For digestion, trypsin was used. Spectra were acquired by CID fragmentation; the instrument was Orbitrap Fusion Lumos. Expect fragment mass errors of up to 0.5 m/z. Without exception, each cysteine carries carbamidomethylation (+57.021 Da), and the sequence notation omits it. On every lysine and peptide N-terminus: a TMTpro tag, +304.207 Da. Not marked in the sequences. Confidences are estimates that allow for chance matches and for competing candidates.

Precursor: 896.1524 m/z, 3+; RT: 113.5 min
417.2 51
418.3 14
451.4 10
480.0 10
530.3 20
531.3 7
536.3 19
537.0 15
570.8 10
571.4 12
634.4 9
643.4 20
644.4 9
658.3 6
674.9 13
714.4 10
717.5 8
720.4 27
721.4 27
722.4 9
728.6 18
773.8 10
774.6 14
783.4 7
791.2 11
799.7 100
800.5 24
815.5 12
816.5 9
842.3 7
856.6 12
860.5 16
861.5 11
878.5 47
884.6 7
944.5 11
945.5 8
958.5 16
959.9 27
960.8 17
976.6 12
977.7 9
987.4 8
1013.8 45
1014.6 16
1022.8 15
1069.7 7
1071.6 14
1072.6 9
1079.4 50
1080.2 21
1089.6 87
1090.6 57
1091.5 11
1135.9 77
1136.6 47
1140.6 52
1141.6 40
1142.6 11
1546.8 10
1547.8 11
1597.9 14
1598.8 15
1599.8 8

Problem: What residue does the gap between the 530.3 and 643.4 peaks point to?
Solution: gap=113.1; residue=leucine or isoleucine (L/I); residue mass=113.1

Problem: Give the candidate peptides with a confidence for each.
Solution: LSESPASLPSCLPVETALINQR (99%)

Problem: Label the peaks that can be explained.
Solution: 417.2 [y3] | 530.3 [y4] | 531.3 [y4 M+1] | 570.8 [y10 2+] | 634.4 [b3] | 643.4 [y5] | 644.4 [y5 M+1] | 714.4 [y6] | 717.5 [b11 2+] | 721.4 [b4] | 722.4 [b4 M+1] | 773.8 [b12 2+] | 799.7 [y14 2+] | 815.5 [y7] | 944.5 [y8] | 958.5 [b7-H2O] | 976.6 [b7] | 977.7 [b7 M+1] | 987.4 [b16 2+] | 1013.8 [b17-H2O 2+] | 1022.8 [b17 2+] | 1071.6 [b8-H2O] | 1072.6 [b8-H2O M+1] | 1079.4 [b18 2+] | 1089.6 [b8] | 1090.6 [b8 M+1] | 1135.9 [b19 2+] | 1140.6 [y10] | 1141.6 [y10 M+1] | 1546.8 [b12] | 1547.8 [b12 M+1] | 1597.9 [y14] | 1598.8 [y14 M+1]

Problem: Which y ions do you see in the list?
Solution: y3, y4, y5, y6, y7, y8, y10 and y14.

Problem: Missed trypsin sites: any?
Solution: Zero missed sites.